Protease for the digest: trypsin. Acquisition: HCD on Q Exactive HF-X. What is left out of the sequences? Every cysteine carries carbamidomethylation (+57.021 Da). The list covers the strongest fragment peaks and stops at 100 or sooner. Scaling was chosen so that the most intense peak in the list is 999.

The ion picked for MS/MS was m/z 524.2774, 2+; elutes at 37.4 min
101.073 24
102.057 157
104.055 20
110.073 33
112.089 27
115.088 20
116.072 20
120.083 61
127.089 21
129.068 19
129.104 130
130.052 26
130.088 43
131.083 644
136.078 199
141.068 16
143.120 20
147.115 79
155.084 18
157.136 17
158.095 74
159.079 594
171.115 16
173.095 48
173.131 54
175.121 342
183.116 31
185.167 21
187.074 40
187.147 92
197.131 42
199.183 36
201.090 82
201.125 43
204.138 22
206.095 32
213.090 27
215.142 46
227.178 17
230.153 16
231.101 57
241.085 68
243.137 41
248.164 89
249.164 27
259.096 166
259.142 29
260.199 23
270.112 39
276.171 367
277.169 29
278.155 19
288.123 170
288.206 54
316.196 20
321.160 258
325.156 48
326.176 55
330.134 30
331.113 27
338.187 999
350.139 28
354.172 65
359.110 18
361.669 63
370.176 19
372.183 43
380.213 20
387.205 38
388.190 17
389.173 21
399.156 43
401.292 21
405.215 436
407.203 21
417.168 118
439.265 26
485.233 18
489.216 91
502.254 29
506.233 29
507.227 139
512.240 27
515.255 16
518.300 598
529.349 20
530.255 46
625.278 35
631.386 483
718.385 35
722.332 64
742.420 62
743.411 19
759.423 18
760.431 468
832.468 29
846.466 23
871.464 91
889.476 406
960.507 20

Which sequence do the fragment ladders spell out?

For precursor m/z 524.2774 and charge 2+: neutral mass 1046.540 Da.

Stepping through the y ions from the C-terminus, beginning from water plus a proton (19.018):
y1 175.121: +156.103 = R
y2 276.171: +101.050 = T
y3 405.215: +129.044 = E
y4 518.300: +113.085 = L/I
y5 631.386: +113.086 = L/I
y6 760.431: +129.045 = E
y7 889.476: +129.045 = E
y8 960.507: +71.031 = A
Mass difference, last y ion to MH+: 87.04 = S

We read the b series from the N-terminus, starting from a proton (1.007):
b2 159.079: +158.072 = a gap that fits A + S, or G + T (order open)
b3 288.123: +129.044 = E
b4 417.168: +129.045 = E
b5 530.255: +113.087 = L/I

The spectrum is assigned to SAEELIETR, calculated mass 1046.524 Da. The ladders do not distinguish L from I.

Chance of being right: 99%
Labelled peaks:
- 131.083: a2
- 518.300: y4
- 159.079: b2
- 631.386: y5
- 760.431: y6
- 405.215: y3
- 889.476: y7
- 276.171: y2
- 175.121: y1
- 288.123: b3
- 259.096: internal EE
- 102.057: Imm-E
- 417.168: b4
- 871.464: y7-H2O
- 201.090: internal AE
- 158.095: y1-NH3
- 241.085: internal EE-H2O
- 354.172: internal EEL-H2O
- 742.420: y6-H2O
- 231.101: internal ET
- 173.095: internal AE-CO
- 215.142: internal EL-CO
- 530.255: b5
- 399.156: b4-H2O
- 372.183: internal EEL
- 243.137: internal EL
- 270.112: b3-H2O
- 387.205: y3-H2O
- 199.183: internal LI-CO
- 330.134: internal AEE
- 259.142: y2-NH3
- 502.254: a5
- 512.240: b5-H2O
- 213.090: internal ET-H2O
- 112.089: Imm-R-NH3
- 389.173: a4
- 960.507: y8
- 316.196: y5++
- 743.411: y6-NH3
- 388.190: y3-NH3
- 227.178: internal LI
- 141.068: b2-H2O